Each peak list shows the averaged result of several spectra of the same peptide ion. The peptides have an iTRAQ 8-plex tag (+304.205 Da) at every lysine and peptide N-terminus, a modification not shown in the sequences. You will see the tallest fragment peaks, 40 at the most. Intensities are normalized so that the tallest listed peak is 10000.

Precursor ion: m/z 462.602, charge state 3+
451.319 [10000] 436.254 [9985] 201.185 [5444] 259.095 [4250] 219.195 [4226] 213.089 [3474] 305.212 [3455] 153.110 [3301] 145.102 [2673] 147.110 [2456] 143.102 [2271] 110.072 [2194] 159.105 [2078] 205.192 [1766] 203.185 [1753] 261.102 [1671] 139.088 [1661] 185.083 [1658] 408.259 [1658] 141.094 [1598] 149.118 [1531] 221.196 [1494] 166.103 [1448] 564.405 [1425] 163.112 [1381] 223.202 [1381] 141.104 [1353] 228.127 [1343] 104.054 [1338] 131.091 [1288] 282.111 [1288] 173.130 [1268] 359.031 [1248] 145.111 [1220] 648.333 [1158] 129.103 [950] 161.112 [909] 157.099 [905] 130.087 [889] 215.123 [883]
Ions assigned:
imm. M: 104.054
cleaved tag: 305.212
a1: 408.259
b1: 436.254
y1: 451.319
y2: 564.405
b3: 648.333
Proposed peptides:
1. MPDSSLK	near certain, 99%
Modified residues: only the fixed ones | Calculated monoisotopic mass: 1384.7846 Da | Share of listed intensity explained: 31% | Backbone bonds with an ion: 4 of 6 | Residues whose order the peaks leave open: P2-D3

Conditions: The sample derives from Escherichia coli. MS/MS fragmentation: HCD.